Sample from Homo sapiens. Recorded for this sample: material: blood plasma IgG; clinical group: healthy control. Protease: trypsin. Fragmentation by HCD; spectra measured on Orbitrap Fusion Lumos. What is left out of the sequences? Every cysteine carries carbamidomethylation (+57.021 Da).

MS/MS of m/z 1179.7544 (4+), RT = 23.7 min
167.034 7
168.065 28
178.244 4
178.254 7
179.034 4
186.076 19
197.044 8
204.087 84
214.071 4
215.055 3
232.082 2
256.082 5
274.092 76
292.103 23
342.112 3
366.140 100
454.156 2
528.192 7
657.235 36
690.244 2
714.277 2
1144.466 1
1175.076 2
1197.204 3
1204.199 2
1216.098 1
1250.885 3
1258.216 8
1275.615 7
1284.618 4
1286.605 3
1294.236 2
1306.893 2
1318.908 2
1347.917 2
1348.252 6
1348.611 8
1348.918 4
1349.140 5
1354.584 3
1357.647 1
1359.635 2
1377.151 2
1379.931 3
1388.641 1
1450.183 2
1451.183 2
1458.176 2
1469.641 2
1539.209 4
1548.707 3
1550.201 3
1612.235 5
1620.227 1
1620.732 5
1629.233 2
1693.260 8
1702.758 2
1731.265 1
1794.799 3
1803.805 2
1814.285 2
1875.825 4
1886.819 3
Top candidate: no confident match
Observed mass: 4714.988 Da